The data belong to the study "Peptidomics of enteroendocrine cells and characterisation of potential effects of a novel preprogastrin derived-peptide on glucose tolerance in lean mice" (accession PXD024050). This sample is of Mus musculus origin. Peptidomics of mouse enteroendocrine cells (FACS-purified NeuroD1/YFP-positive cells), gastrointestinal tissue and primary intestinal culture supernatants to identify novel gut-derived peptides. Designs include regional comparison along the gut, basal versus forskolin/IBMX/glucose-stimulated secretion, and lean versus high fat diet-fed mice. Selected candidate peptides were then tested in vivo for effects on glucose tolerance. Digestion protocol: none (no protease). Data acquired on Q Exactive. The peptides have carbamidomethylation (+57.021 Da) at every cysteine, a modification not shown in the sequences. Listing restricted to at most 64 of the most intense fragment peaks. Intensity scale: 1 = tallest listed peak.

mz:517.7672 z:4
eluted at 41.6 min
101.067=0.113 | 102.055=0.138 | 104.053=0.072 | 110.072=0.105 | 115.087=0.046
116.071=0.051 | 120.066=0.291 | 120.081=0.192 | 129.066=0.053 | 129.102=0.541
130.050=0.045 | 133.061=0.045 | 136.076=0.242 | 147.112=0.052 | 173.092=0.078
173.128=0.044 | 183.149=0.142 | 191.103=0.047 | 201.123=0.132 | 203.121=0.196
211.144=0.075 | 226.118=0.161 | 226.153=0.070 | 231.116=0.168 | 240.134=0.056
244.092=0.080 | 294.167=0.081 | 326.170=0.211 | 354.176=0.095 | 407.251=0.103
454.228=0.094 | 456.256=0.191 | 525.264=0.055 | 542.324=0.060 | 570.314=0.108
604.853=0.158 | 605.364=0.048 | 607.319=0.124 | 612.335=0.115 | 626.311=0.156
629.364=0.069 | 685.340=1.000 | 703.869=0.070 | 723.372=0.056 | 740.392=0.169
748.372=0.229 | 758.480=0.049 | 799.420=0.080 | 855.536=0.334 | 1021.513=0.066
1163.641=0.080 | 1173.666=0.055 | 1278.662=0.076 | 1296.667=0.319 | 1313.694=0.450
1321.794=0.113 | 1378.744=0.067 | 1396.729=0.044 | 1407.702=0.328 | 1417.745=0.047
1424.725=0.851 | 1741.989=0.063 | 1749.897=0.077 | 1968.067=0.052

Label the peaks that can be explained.
ion	m/z
b5	685.340
b12	1424.725
b12-NH3	1407.702
b11	1296.667
y1	120.066
Imm-Y	136.076
int(PLD)	326.170
int(QP)	226.118
y6-H2O	626.311
int(PL-CO)	183.149
y1-H2O	102.055
int(PKLGTD)	612.335
b4	570.314
Imm-H	110.072
b3	407.251
int(DQPL)	454.228
b2	294.167
int(DQ)	244.092
b10-H2O	1163.641
y2-H2O	173.092
b15	1749.897
b11-H2O	1278.662
int(PL)	211.144
int(PK)	226.153
int(PLDQA)	525.264
y2	191.103
a12	1396.729

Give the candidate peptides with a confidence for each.
RHLYDPKLGTDQPLDQAT [secure, 99%]

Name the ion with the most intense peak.
Identity of m/z 685.340: b5 - the first 5 residues (RHLYD), charge 1+.

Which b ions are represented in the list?
b2, b3, b4, b5, b11, b12 and b15.

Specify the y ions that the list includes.
y1 and y2.